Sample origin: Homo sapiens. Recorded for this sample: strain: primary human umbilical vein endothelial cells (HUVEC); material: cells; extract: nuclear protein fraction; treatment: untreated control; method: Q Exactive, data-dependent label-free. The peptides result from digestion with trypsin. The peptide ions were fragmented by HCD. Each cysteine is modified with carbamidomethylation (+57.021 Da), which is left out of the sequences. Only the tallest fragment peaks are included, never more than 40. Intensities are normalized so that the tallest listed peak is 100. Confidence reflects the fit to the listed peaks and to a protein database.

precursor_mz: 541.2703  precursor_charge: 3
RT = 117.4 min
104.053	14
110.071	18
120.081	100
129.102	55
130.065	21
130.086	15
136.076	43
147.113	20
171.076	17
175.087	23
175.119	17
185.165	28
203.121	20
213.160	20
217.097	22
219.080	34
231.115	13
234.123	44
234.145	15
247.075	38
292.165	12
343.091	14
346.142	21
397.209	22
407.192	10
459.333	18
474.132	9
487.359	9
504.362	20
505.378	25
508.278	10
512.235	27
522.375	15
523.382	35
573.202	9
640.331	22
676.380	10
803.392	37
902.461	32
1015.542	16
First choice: NFDMVIVYKDYSK - 99%
Modified residues: none | Chemical formula: C75H112N16O22S | Calculated monoisotopic mass: 1620.7858 Da | Error: +2.0 ppm | Intensity explained: 70% | Measured neutral mass: 1620.789 Da
What each peak is: y1 at 147.11 | y2 at 234.15 | y3 at 397.21 | y4 at 512.24 | y5 at 640.33 | y6 at 803.39 | y7 at 902.46 | y8 at 1015.54 | y8^2 at 508.28 | y1-H2O at 129.10 | y1-NH3 at 130.09 | a2 at 234.12 | int VI-CO at 185.17 | int MV-CO at 203.12 | int VI at 213.16 | int DM-CO at 219.08 | int MV at 231.12 | int DM at 247.08 | int YK at 292.17 | int DMV at 346.14 | int YKD at 407.19 | immonium M at 104.05 | immonium F at 120.08 | immonium Y at 136.08